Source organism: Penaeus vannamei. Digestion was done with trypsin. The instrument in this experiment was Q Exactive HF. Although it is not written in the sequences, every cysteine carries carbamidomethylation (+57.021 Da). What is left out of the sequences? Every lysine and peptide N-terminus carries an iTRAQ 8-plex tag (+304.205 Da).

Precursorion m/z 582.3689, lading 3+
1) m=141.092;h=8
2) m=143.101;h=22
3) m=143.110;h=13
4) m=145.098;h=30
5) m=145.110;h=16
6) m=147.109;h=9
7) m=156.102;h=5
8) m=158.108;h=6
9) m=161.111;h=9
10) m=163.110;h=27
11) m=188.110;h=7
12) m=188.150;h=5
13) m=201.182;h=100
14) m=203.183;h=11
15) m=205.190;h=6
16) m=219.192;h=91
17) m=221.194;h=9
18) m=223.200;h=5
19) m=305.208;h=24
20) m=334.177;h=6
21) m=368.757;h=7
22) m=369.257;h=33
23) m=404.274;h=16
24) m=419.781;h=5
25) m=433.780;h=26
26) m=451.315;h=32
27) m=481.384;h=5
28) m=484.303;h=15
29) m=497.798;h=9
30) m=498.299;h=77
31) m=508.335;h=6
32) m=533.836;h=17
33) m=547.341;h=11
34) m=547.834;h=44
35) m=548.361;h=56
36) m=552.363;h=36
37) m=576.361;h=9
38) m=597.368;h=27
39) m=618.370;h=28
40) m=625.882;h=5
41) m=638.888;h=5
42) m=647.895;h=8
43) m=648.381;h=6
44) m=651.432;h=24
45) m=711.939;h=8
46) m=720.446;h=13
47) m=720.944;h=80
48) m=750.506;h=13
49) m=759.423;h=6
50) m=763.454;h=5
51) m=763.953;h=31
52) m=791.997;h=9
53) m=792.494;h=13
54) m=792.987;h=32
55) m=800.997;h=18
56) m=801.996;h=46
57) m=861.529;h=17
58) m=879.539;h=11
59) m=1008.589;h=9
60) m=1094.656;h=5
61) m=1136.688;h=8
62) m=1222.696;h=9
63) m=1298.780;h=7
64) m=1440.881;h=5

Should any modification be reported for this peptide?
No modification to report.

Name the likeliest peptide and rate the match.
KEEVVTK
How sure: 99%

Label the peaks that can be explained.
y1 = 451.315, y2 = 552.363, y3 = 651.432, y4 = 750.506, y5 = 879.539, y6 = 1008.589, b1++ = 369.257, b2++ = 433.780, b3++ = 498.299, b4 = 1094.656, b4++ = 547.834, b5++ = 597.368, b6++ = 647.895, y5-H2O = 861.529, b6-H2O++ = 638.888, precursor-H2O+++ = 576.361

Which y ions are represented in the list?
y1, y2, y3, y4, y5 and y6.

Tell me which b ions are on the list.
b1, b2, b3, b4, b5 and b6.